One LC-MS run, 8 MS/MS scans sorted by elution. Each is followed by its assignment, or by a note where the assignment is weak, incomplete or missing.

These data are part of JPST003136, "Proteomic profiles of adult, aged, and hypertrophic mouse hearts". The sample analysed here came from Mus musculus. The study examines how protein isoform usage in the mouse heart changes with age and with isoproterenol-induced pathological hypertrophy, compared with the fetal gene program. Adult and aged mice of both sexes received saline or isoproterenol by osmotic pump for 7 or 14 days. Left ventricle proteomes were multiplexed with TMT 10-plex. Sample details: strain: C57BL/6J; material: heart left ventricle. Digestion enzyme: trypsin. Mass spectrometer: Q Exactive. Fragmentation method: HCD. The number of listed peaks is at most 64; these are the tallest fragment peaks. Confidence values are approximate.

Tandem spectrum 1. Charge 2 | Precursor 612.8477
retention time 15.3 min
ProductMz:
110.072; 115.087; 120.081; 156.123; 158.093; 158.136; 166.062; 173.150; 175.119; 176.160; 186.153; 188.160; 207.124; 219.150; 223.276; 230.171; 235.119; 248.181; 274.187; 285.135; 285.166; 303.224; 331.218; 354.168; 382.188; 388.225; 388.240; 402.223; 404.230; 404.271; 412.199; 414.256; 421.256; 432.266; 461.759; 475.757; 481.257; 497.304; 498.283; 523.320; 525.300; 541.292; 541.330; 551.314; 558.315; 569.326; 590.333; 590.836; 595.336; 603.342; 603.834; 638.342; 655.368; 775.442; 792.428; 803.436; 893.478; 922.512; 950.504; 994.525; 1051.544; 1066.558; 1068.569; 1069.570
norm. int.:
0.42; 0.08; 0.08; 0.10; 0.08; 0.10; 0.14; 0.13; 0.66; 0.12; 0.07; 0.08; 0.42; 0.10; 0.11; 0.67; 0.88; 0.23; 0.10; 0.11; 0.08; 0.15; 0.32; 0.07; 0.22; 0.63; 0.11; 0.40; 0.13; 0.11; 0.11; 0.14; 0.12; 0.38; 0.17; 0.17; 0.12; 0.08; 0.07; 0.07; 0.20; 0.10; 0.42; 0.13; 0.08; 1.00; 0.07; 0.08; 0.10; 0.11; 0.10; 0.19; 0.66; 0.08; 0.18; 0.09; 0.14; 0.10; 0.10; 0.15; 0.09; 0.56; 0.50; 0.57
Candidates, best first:
1. [+229.1629]-TTHPHFVR as its M+1 isotope, probability 0.99
Marked peaks:
y1	175.119
y2	274.187
y3	421.256
y4	558.315
y5	655.368
y6	792.428
y7	893.478
b1	331.218
b2	432.266
b3	569.326
b5	803.436
b5(2+)	402.223
b6	950.504
b6(2+)	475.757
y1-NH3	158.093
y3-NH3	404.230
y4-NH3	541.292
y5-NH3	638.342
b2-H2O	414.256
b3-H2O	551.314
a1	303.224
a2	404.271
a3	541.330
a5	775.442
a6	922.512
precursor-H2O(2+)	603.342
precursor-NH3(2+)	603.834
internal HP-CO	207.124
internal HP	235.119
internal HF	285.135
internal PHF	382.188
internal PHFV	481.257
Imm-H	110.072
Imm-F	120.081
whole tag	230.171

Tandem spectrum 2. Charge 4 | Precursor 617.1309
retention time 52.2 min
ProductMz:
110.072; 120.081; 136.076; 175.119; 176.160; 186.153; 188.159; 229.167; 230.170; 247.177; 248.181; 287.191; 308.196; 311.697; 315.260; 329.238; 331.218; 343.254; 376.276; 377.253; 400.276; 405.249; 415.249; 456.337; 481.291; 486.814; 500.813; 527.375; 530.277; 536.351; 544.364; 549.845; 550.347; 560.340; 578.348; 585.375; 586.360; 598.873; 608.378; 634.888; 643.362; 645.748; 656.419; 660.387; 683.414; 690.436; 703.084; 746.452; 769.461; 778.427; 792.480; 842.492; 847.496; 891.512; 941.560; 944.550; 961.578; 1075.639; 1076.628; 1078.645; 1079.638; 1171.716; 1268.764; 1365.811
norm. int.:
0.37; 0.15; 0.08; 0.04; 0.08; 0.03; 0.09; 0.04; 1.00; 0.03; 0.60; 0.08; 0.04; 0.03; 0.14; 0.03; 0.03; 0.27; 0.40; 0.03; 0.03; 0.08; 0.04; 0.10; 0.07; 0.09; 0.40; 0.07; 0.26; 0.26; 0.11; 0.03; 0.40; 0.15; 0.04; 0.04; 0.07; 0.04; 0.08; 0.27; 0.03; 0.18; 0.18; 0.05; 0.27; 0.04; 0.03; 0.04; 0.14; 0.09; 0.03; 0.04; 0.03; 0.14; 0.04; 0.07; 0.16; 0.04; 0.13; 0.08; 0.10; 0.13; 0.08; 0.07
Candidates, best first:
1. [+229.1629]-GQDIK[+229.1629]VPPPLPQFGRK[+229.1629] as its M+1 isotope, probability 0.99
Marked peaks:
y1	376.276
y6	961.578
y6(2+)	481.291
y8	1171.716
y8(2+)	586.360
y9	1268.764
y9(2+)	634.888
y10	1365.811
y10(2+)	683.414
y13(3+)	645.748
b1	287.191
b2	415.249
b3	530.277
b4	643.362
b5(2+)	500.813
b6(2+)	550.347
b7(2+)	598.873
y5-NH3	847.496
y6-NH3	944.550
b11-NH3(2+)	792.480
internal PPL	308.196
internal PPPL	405.249
Imm-F	120.081
whole tag	230.170

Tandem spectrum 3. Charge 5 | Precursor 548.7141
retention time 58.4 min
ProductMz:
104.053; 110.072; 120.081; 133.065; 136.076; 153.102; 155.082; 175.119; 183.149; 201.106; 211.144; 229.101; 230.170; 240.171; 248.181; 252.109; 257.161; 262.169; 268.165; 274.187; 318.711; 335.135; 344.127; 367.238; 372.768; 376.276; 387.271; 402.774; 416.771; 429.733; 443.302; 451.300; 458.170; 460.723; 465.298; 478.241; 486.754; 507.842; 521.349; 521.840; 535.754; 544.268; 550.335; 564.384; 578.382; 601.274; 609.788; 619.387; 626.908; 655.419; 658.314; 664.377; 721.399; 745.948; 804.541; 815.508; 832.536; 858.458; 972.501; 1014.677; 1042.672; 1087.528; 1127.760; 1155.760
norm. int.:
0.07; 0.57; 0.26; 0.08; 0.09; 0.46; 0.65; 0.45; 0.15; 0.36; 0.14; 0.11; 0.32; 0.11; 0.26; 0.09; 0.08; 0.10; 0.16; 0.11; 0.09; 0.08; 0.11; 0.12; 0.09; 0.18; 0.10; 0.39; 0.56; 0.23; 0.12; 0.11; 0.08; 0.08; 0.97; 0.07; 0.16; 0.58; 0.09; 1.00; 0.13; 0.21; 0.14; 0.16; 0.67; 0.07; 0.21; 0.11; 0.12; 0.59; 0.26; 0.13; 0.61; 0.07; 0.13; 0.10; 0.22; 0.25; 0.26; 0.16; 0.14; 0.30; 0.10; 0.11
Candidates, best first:
1. [+229.1629]-HRIPVPILPGLPMN[+0.9840]NHGNYIVR as its M+2 isotope, probability 0.90
Marked peaks:
y1	175.119
y2	274.187
y3	387.271
y4	550.335
y5	664.377
y6	721.399
y7	858.458
y7(2+)	429.733
y8	972.501
y8(2+)	486.754
y9	1087.528
y9(2+)	544.268
y10(2+)	609.788
y11(2+)	658.314
b2(2+)	262.169
b3(2+)	318.711
b4(2+)	367.238
b5	832.536
b5(2+)	416.771
b6(2+)	465.298
b7	1042.672
b7(2+)	521.840
b8	1155.760
b8(2+)	578.382
b9(2+)	626.908
b10(2+)	655.419
y2-NH3	257.161
y8-NH3(2+)	478.241
y9-NH3(2+)	535.754
y10-NH3(2+)	601.274
b3-NH3	619.387
b5-NH3	815.508
a5	804.541
a7	1014.677
a8	1127.760
internal PG	155.082
internal IP-CO	183.149
internal PM-CO	201.106
internal IP	211.144
internal PM	229.101
internal NH	252.109
internal LPG	268.165
internal GNY	335.135
internal PMN[+0.9840]	344.127
internal PMN[+0.9840]N	458.170
Imm-M	104.053
Imm-H	110.072
Imm-Y	136.076
whole tag	230.170

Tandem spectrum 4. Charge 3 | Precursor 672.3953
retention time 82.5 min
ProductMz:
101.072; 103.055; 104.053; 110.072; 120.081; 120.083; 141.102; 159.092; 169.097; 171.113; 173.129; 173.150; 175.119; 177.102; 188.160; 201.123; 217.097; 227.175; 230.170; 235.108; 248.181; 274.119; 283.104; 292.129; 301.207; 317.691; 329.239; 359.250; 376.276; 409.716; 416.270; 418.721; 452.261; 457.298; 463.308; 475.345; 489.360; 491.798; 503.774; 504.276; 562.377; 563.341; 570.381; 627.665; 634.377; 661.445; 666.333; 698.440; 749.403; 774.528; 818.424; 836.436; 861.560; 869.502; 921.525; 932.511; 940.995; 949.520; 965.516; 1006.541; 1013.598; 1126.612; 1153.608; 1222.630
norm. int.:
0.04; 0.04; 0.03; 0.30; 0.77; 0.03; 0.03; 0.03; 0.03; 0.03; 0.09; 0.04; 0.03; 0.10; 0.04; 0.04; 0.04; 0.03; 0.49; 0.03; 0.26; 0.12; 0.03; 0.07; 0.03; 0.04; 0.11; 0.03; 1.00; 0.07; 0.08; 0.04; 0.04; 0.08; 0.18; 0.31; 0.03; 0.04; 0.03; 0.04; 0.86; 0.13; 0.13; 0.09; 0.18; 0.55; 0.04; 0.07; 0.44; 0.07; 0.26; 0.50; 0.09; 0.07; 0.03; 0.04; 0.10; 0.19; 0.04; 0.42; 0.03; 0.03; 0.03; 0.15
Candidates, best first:
1. [+229.1629]-VSFADSLGFSLVSVK[+229.1629] as its M+1 isotope, probability 0.99
Marked peaks:
y1	376.276
y2	475.345
y3	562.377
y4	661.445
y5	774.528
y6	861.560
b1	329.239
b2	416.270
b3	563.341
b4	634.377
b5	749.403
b6	836.436
b7	949.520
b8	1006.541
b9	1153.608
y1-NH3	359.250
b6-H2O	818.424
b10-H2O	1222.630
a7	921.525
internal LG	171.113
internal SL-CO	173.129
internal SL	201.123
internal SF-H2O	217.097
internal SF	235.108
internal GFS-H2O	274.119
internal GFS	292.129
Imm-F	120.081
whole tag	230.170

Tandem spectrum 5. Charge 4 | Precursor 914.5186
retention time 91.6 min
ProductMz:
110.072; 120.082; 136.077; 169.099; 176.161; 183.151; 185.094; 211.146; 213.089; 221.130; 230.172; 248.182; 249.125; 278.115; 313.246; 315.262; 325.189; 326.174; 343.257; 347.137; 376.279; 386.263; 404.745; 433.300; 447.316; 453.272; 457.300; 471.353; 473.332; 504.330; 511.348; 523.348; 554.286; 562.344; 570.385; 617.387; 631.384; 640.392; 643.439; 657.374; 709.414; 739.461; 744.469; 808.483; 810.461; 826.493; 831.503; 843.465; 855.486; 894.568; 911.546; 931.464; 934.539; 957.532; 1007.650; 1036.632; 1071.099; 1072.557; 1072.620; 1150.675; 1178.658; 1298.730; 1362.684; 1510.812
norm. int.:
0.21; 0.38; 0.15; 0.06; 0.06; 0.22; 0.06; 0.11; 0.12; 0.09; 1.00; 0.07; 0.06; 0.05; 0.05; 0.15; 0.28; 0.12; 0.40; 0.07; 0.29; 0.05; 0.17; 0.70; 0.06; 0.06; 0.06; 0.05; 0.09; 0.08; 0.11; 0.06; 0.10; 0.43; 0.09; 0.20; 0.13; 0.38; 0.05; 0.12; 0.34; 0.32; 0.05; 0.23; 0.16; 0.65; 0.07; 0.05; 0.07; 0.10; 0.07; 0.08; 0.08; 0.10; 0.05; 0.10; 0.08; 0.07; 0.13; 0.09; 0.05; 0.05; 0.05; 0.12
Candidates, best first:
1. [+229.1629]-LPAEVSPINYSLC[+57.0215]LK[+229.1629]PDLLDFTFEGK[+229.1629] as its M+1 isotope, probability 0.90
Marked peaks:
y1	376.279
y2	433.300
y3	562.344
y4	709.414
y5	810.461
y6	957.532
y7	1072.557
y9	1298.730
y11	1510.812
y12(2+)	934.539
y14(2+)	1071.099
b1	343.257
b3	511.348
b4	640.392
b5	739.461
b6	826.493
b8	1036.632
b9	1150.675
b15(2+)	1072.620
b17(2+)	1178.658
b6-H2O	808.483
a1	315.262
internal PA	169.099
internal PI-CO	183.151
internal SP	185.094
internal PI	211.146
internal PD	213.089
internal FT-CO	221.130
internal FT	249.125
internal NY	278.115
internal PIN	325.189
internal PDL	326.174
internal LK[+229.1629]	471.353
internal PDLLD	554.286
internal C[+57.0215]LK[+229.1629]	631.384
internal LC[+57.0215]LK[+229.1629]	744.469
Imm-F	120.082
Imm-Y	136.077
whole tag	230.172

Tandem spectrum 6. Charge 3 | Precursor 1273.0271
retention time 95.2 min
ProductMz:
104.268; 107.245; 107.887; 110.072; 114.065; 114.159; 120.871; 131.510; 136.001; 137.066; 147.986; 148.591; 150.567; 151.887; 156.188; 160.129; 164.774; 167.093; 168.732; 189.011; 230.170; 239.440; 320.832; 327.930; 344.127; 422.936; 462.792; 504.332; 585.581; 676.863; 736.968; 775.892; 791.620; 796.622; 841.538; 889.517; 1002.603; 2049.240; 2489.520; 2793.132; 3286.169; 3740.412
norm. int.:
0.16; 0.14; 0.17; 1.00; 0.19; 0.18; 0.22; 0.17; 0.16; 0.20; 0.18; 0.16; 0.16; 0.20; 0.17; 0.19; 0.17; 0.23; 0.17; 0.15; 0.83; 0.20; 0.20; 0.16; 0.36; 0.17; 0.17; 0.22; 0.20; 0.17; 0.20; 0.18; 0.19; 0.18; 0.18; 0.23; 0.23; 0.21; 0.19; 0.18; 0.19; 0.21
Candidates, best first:
1. [+229.1629]-LTGLTSSIPDMILGHLFSQEELSGNSELIQK[+229.1629] as its M+1 isotope, probability 0.60
Marked peaks:
y2	504.332
b7	889.517
b8	1002.603
y5-H2O	841.538
Imm-H	110.072
whole tag	230.170

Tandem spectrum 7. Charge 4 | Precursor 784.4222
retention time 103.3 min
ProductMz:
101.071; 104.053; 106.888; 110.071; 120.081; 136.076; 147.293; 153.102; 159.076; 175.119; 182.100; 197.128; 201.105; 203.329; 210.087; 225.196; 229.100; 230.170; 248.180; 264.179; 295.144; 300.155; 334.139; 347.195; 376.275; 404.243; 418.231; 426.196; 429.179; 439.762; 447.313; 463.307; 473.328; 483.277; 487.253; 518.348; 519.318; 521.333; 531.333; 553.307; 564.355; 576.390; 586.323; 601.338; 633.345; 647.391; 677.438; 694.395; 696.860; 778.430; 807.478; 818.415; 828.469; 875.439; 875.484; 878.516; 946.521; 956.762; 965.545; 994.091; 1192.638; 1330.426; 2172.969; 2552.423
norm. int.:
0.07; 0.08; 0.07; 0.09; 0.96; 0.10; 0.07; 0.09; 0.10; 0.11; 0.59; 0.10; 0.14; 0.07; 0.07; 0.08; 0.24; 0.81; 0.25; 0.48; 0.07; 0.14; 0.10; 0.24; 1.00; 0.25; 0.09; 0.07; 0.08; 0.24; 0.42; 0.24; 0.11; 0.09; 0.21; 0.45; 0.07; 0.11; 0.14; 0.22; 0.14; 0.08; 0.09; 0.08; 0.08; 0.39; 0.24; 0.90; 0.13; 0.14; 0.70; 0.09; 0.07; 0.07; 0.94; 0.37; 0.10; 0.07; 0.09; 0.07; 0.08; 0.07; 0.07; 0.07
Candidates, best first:
1. [+229.1629]-TSLYLASSASAEFFADIALAPMEAAK[+229.1629] as its M+1 isotope, probability 0.90
Marked peaks:
y1	376.275
y2	447.313
y3	518.348
y4	647.391
y5	778.430
y6	875.484
y7	946.521
b3	531.333
b4	694.395
b5	807.478
b6	878.516
b7	965.545
b10-H2O	1192.638
internal AS	159.076
internal PM-CO	201.105
internal PM	229.100
internal FF	295.144
internal ADI	300.155
internal FAD	334.139
internal APME	429.179
Imm-M	104.053
Imm-F	120.081
Imm-Y	136.076
whole tag	230.170

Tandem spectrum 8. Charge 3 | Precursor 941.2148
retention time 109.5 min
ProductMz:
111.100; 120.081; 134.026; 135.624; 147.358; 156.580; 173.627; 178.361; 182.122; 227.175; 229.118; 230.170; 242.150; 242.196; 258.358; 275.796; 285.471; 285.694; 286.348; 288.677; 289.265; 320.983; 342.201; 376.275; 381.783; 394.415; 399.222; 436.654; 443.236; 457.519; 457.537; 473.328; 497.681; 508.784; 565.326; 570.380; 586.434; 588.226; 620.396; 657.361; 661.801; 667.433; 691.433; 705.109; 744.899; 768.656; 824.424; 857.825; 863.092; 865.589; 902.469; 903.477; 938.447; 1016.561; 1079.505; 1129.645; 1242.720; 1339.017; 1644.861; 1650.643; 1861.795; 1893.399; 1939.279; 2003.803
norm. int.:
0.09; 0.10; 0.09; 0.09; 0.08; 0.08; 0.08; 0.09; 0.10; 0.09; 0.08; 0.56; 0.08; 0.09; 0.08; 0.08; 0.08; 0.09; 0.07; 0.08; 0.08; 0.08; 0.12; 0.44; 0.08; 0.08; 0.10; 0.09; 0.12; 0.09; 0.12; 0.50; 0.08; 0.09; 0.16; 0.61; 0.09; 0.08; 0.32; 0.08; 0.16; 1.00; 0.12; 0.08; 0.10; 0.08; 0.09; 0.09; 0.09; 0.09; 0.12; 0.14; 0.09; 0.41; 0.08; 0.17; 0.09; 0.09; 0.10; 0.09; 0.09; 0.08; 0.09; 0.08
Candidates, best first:
1. [+229.1629]-FLGPDGSLLLDLLQLAEEPPPK[+229.1629] as its M+1 isotope, probability 0.90
Marked peaks:
y1	376.275
y2	473.328
y3	570.380
y3(2+)	285.694
y4	667.433
b7	903.477
b8	1016.561
b9	1129.645
b10	1242.720
internal LLD	342.201
Imm-F	120.081
whole tag	230.170